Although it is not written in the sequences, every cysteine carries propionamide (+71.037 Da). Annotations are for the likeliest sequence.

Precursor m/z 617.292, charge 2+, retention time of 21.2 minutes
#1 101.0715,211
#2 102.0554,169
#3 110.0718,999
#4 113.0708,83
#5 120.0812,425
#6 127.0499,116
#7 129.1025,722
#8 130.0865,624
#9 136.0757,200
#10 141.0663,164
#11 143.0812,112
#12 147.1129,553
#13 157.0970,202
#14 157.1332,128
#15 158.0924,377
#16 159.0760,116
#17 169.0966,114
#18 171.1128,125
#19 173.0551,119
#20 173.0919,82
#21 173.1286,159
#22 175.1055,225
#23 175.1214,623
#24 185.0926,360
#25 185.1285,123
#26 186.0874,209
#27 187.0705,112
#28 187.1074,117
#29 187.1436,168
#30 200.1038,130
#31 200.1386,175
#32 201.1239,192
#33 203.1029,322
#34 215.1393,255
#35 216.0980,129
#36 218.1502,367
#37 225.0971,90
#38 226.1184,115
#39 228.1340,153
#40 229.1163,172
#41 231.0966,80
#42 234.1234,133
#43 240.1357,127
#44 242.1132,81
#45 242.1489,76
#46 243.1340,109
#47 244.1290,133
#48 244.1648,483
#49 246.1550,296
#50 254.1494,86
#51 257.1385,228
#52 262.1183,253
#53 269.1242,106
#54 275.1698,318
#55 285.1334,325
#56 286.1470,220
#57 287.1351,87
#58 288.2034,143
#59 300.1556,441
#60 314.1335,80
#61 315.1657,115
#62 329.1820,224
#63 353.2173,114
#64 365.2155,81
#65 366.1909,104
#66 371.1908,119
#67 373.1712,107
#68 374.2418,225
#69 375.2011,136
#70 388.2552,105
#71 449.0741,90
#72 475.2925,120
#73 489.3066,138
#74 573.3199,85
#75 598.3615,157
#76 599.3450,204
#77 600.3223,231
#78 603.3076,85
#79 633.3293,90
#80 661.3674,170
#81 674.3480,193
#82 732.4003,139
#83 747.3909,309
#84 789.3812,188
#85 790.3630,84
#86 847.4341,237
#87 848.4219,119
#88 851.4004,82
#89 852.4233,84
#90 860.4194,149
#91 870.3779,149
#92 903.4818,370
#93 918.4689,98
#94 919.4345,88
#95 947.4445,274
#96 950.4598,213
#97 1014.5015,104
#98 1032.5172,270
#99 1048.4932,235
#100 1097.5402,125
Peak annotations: 175.1214 y1, 158.0924 a2, 246.1550 y2, 947.4445 y9, 1048.4932 y10, 186.0874 b2, 674.3480 y6, 789.3812 y7, 102.0554 immonium E, 860.4194 y8, 269.1242 b3-H2O, 287.1351 b3, 603.3076 y5
Likeliest peptide: NATSADALEDAR
How sure: fairly confident
Other contenders: none in contention
Formula: C48H80N16O22 | Explained intensity: 15% | Backbone bonds with an ion: 8 of 11 | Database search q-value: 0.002 | Measured neutral mass: 1232.569 Da
Apparently also in the isolation window: TTEGVEETLQK (2+, m/z 617.81): 147.1129 y1, 203.1029 b2, 275.1698 y2, 388.2552 y3, 489.3066 y4, 747.3909 y6, 903.4818 y8, 1032.5172 y9

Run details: Protease for the digest: trypsin. Spectrometer: Q Exactive.